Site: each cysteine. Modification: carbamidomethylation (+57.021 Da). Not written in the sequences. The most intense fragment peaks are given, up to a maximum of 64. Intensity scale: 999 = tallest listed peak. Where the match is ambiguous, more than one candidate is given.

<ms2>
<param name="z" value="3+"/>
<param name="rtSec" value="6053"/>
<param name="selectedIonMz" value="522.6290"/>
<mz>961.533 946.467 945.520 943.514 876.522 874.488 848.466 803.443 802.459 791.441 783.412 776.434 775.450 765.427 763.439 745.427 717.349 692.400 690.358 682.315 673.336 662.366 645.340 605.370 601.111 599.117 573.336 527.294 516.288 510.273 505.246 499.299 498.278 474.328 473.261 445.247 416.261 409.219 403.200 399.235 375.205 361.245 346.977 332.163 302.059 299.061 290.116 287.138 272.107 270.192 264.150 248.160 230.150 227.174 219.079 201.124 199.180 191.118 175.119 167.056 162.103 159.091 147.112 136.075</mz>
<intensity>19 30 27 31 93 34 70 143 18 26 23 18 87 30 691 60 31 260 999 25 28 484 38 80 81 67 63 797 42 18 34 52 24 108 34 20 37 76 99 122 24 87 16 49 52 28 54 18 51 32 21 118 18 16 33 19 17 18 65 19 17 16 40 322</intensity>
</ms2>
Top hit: RIEQYIASMLLTK
Assignment confidence: very high
Modifications: none
Mass error: +0.3 ppm
Protein: Uncharacterized protein (g.23426, A0A1B6EKV8)
Position in protein: 59-71
Fragment annotation: imm(Y) 136.075 | y1 147.112 | b3-H2O²⁺ 191.118 | int(LL-CO) 199.180 | int(SM) 219.079 | int(LL) 227.174 | y2-H2O 230.150 | y2 248.160 | b4²⁺ 264.150 | b2 270.192 | int(ASM-H2O) 272.107 | int(ASM) 290.116 | int(SML) 332.163 | y3 361.245 | b3 399.235 | int(IASM) 403.200 | int(SMLL) 445.247 | y4 474.328 | a4 499.299 | b4 527.294 | y5 605.370 | a5 662.366 | b5-NH3 673.336 | b5 690.358 | y6 692.400 | y7-H2O 745.427 | y7 763.439 | a6 775.450 | b6 803.443 | y8 876.522

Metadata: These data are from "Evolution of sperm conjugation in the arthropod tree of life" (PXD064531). Experimental condition: organism: Cuerna striata; material: spermatostyles (pooled from several males); extract: SDS-PAGE gel slice, in-gel tryptic digest; fraction: gel slice 2. Protease: trypsin. Spectra were acquired on Orbitrap Fusion Lumos.